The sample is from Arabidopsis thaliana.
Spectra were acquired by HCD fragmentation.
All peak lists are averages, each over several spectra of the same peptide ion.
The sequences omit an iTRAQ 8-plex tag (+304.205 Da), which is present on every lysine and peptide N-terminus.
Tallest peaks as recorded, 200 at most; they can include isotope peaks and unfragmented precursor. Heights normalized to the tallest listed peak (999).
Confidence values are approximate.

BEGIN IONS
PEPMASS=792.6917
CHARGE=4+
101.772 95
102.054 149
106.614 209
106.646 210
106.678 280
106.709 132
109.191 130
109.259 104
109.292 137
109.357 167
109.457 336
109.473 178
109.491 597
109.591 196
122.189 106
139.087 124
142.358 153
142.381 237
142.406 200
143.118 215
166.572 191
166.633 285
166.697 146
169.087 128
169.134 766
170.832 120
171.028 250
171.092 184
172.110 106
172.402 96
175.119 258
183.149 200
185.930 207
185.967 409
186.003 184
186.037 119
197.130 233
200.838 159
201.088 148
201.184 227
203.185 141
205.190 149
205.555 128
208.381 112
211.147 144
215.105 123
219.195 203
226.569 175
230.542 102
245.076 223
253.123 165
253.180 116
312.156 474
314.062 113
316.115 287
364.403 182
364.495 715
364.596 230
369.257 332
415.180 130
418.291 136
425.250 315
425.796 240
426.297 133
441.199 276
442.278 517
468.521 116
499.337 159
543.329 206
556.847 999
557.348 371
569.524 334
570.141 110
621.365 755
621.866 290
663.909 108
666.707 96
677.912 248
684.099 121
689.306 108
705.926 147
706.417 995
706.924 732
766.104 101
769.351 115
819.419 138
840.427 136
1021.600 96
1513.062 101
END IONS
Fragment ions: {"102.054": "imm E", "175.119": "y1", "215.105": "y2-17", "312.156": "int(DVP)", "316.115": "int(AED)", "369.257": "b1^2", "415.180": "int(DELG)", "425.250": "y4-17", "425.796": "b2^2", "426.297": "b2^2+i", "441.199": "int(EDVP)", "442.278": "y4", "499.337": "b3^2", "543.329": "y5", "556.847": "b4^2", "557.348": "b4^2+i", "621.365": "b5^2", "621.866": "b5^2+i", "677.912": "b6^2", "689.306": "int(PVDEFT)", "706.417": "b7^2", "706.924": "b7^2+i", "819.419": "y7"}
Likeliest peptide: KLFDELGIVAEDVPVDEFTPLGR, probability 0.99
PTMs: only the fixed ones; Calculated mass: 3166.7375 Da; Cleavages seen: 11 of 22; Protein match: Isopentenyl-diphosphate Delta-isomerase I, chloroplastic (IPP1, Q38929); Location: 171-193; Organism: Arabidopsis thaliana; Order not fixed by the main ion series: I8-D16, E17-F18, P20-G22